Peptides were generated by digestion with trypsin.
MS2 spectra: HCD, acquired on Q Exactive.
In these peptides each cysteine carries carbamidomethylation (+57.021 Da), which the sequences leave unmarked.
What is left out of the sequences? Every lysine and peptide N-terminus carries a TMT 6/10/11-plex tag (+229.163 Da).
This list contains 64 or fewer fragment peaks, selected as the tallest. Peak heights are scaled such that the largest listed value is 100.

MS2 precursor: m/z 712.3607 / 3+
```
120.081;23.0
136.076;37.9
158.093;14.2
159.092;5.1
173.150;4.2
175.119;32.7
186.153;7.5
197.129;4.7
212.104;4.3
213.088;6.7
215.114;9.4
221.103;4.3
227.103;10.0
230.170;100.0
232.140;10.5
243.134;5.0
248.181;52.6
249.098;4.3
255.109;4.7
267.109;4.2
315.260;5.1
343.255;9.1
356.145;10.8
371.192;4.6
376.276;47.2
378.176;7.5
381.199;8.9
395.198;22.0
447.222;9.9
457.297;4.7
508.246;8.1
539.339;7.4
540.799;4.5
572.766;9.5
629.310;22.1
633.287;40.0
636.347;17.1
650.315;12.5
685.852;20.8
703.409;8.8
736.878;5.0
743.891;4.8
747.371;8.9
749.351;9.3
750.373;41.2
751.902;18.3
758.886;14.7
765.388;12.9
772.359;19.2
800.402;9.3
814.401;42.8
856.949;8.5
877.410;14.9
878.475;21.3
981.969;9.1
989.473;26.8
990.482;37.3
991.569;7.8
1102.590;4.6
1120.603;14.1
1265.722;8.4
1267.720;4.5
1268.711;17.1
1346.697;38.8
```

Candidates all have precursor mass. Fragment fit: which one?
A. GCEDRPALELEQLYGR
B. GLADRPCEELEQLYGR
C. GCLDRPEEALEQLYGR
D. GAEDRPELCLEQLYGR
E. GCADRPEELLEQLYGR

E

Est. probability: 99%
Interpreted peaks: 136.076 is imm Y, 158.093 is y1-NH3+, 175.119 is y1+, 215.114 is y2-NH3+, 227.103 is int PE, 230.170 is tag ion, 232.140 is y2+, 243.134 is int EL, 356.145 is int PEE, 371.192 is int LEQ, 378.176 is y3-NH3+, 447.222 is b2+, 508.246 is b7++, 572.766 is b8++, 629.310 is b9++, 633.287 is b4+, 636.347 is y5+, 685.852 is b10++, 750.373 is b11++, 751.902 is y12++, 765.388 is y6+, 772.359 is b5-NH3+, 814.401 is b12++, 878.475 is y7+, 1102.590 is y9-H2O+, 1120.603 is y9+, 1346.697 is y11+